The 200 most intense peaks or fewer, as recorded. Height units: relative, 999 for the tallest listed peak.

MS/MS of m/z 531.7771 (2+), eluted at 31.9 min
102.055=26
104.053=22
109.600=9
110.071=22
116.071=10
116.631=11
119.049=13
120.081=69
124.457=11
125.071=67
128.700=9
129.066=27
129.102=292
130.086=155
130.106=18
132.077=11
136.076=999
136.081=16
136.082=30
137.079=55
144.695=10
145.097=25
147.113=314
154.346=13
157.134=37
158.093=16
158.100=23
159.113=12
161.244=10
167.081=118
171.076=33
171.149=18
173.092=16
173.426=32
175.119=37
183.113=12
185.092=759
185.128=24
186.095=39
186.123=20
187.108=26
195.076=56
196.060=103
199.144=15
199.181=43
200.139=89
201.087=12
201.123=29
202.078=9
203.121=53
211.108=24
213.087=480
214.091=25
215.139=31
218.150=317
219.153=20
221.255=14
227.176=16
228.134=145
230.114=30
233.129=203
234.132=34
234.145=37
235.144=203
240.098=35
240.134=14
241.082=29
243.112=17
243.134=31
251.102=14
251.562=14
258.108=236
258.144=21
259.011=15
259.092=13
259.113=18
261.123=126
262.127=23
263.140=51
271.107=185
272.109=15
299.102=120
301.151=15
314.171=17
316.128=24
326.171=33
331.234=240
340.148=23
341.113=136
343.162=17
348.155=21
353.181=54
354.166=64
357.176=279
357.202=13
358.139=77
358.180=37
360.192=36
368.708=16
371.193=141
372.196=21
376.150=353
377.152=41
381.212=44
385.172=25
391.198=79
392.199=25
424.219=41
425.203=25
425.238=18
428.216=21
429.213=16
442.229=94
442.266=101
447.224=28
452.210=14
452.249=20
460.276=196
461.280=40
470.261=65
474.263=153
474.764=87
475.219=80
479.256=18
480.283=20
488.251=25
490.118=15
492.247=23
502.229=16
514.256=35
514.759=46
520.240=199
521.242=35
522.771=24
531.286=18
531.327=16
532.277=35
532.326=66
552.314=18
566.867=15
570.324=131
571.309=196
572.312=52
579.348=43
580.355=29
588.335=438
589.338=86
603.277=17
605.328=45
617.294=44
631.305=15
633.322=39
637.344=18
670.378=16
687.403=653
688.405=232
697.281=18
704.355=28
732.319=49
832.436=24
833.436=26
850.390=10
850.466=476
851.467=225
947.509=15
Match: DPYVQEIAK (confidence 99%)
Formula: C48H75N11O16; Calculated mass: 1061.5393 Da; Error: +0.3 ppm; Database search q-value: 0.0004; From protein: Cystatin domain-containing protein (BVRB_8g184860, A0A0J8EMH9); Residues: 40-48; Order not shown by the fragments: none
Fragment assignments: 102.055 = immonium E | 129.102 = y1-H2O | 130.086 = y1-NH3 | 130.106 = y1-H2O isotope | 136.076 = immonium Y | 137.079 = immonium Y isotope | 147.113 = y1 | 157.134 = internal-IA-CO | 185.092 = a2 | 185.128 = internal-IA | 186.095 = a2 isotope | 195.076 = b2-H2O | 200.139 = y2-H2O | 201.123 = y2-NH3 | 213.087 = b2 | 214.091 = b2 isotope | 215.139 = internal-EI-CO | 218.150 = y2 | 219.153 = y2 isotope | 228.134 = internal-VQ | 230.114 = internal-QE-CO | 233.129 = internal-PY-CO | 234.132 = internal-PY-CO isotope | 235.144 = internal-YV-CO | 240.098 = internal-QE-H2O | 243.134 = internal-EI | 258.108 = internal-QE | 261.123 = internal-PY | 262.127 = internal-PY isotope | 263.140 = internal-YV | 314.171 = internal-EIA | 331.234 = y3 | 348.155 = a3 | 353.181 = internal-QEI-H2O | 357.176 = internal-VQE | 358.139 = b3-H2O | 358.180 = internal-VQE isotope | 360.192 = internal-PYV | 371.193 = internal-QEI | 372.196 = internal-QEI isotope | 376.150 = b3 | 377.152 = b3 isotope | 391.198 = internal-YVQ | 392.199 = internal-YVQ isotope | 442.229 = internal-QEIA | 442.266 = y4-H2O | 447.224 = a4 | 460.276 = y4 | 461.280 = y4 isotope | 470.261 = internal-VQEI | 474.263 = y8++ | 474.764 = y8++ isotope | 475.219 = b4 | 488.251 = internal-PYVQ | 520.240 = internal-YVQE | 521.242 = internal-YVQE isotope | 522.771 = prec-H2O++ | 570.324 = y5-H2O | 571.309 = y5-NH3 | 572.312 = y5-NH3 isotope | 588.335 = y5 | 589.338 = y5 isotope | 603.277 = b5 | 617.294 = internal-PYVQE | 670.378 = y6-NH3 | 687.403 = y6 | 688.405 = y6 isotope | 732.319 = b6 | 833.436 = y7-NH3 | 850.466 = y7 | 851.467 = y7 isotope

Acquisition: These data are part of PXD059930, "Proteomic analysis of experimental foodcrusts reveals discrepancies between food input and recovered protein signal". Peptides were generated by digestion with trypsin. Note that the data were acquired on Orbitrap Fusion with HCD fragmentation.